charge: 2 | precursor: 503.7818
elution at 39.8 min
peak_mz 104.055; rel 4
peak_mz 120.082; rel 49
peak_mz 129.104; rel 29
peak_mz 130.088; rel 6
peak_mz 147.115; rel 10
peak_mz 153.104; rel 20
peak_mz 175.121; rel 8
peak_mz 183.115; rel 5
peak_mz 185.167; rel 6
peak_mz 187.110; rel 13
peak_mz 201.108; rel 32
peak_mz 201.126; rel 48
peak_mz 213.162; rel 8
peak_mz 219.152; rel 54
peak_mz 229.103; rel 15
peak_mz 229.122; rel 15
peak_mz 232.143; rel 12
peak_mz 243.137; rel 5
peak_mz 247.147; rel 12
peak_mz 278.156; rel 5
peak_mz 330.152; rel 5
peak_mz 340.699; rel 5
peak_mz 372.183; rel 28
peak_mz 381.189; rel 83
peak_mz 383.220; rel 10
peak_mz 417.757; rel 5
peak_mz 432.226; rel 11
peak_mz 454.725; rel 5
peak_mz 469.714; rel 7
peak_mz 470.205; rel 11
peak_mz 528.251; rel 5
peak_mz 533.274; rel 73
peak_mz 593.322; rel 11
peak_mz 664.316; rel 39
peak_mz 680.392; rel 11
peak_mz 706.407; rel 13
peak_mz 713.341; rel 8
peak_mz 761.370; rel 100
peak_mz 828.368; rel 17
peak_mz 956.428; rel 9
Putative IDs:
1. GDKLMLAMK [high]
Mods: none; Elemental formula: C43H79N11O12S2; Theoretical neutral mass: 1005.5351 Da; Share of listed intensity explained: 11%; Cleavages seen: 5 of 8; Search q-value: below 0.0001; Precursor neutral mass: 1005.549 Da
What each peak is:
peak_mz 104.055; rel 4; ion immonium M
peak_mz 120.082; rel 49; ion ?
peak_mz 129.104; rel 29; ion y1-H2O
peak_mz 130.088; rel 6; ion y1-NH3
peak_mz 147.115; rel 10; ion y1
peak_mz 153.104; rel 20; ion ?
peak_mz 175.121; rel 8; ion ?
peak_mz 183.115; rel 5; ion ?
peak_mz 185.167; rel 6; ion ?
peak_mz 187.110; rel 13; ion ?
peak_mz 201.108; rel 32; ion ?
peak_mz 201.126; rel 48; ion ?
peak_mz 213.162; rel 8; ion ?
peak_mz 219.152; rel 54; ion ?
peak_mz 229.103; rel 15; ion ?
peak_mz 229.122; rel 15; ion ?
peak_mz 232.143; rel 12; ion ?
peak_mz 243.137; rel 5; ion ?
peak_mz 247.147; rel 12; ion ?
peak_mz 278.156; rel 5; ion y2
peak_mz 330.152; rel 5; ion ?
peak_mz 340.699; rel 5; ion ?
peak_mz 372.183; rel 28; ion ?
peak_mz 381.189; rel 83; ion ?
peak_mz 383.220; rel 10; ion ?
peak_mz 417.757; rel 5; ion y7^2
peak_mz 432.226; rel 11; ion ?
peak_mz 454.725; rel 5; ion ?
peak_mz 469.714; rel 7; ion ?
peak_mz 470.205; rel 11; ion ?
peak_mz 528.251; rel 5; ion b5-NH3
peak_mz 533.274; rel 73; ion ?
peak_mz 593.322; rel 11; ion y5
peak_mz 664.316; rel 39; ion ?
peak_mz 680.392; rel 11; ion ?
peak_mz 706.407; rel 13; ion y6
peak_mz 713.341; rel 8; ion ?
peak_mz 761.370; rel 100; ion ?
peak_mz 828.368; rel 17; ion ?
peak_mz 956.428; rel 9; ion ?
Further peaks fit a co-eluting peptide: VFPMTAEGR [z=2] - y1 175.12, y2 232.14, b2 247.15, y4 432.23, y5 533.27, y6 664.32, y7 761.37

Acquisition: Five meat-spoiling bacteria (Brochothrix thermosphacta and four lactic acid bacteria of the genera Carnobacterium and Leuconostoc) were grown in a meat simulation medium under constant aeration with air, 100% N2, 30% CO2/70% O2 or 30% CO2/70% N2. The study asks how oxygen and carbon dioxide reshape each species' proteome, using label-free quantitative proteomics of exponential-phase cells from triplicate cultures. The sample: material: bacterial cells; medium: meat simulation medium; time: exponential growth phase. The proteins had been digested by trypsin. For these measurements the instrument was Q Exactive HF-X and fragmentation was done by HCD.